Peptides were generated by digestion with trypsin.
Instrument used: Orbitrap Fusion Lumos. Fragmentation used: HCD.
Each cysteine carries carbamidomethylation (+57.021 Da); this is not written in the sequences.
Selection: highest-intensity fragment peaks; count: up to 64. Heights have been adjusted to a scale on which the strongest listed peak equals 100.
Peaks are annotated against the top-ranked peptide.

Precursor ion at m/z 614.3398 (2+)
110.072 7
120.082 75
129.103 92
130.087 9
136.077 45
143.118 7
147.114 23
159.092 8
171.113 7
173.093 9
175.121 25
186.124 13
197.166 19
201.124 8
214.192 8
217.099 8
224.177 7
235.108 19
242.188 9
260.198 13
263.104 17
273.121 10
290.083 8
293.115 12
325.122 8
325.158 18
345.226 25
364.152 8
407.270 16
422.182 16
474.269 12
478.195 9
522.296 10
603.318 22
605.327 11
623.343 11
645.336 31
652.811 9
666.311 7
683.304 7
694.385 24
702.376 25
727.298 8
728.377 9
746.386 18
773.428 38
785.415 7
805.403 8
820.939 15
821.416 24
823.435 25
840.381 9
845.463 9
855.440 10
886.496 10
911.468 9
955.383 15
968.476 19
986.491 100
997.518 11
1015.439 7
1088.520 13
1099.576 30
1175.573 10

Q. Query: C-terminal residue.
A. K = lysine.

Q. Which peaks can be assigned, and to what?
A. 986.491: y8, 129.103: y1-H2O, 120.082: F immonium, 136.077: Y immonium, 1099.576: y9, 823.435: y7, 821.416: b7, 694.385: y6, 147.114: y1, 968.476: b8, 235.108: int DF-CO, 263.104: int DF, 407.270: y3, 260.198: y2, 293.115: int YE, 605.327: b5, 623.343: y5, 522.296: y4, 130.087: y1-NH3, 242.188: b2, 173.093: int AT, 364.152: int YEA, 805.403: y7-H2O, 214.192: a2, 224.177: b2-H2O

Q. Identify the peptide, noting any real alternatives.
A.
- KIYEATDFLK - secure, 99%

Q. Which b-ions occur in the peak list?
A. b2, b5, b7 and b8.

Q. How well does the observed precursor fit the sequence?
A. Referenced to the computed m/z of 614.3346, the error is +8.4 ppm.

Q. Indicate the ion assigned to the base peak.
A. The ion y8 accounts for m/z 986.491: the last 8 residues (YEATDFLK), charge 1+.

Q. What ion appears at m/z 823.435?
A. Identity of m/z 823.435: y7 - the last 7 residues (EATDFLK), charge 1+.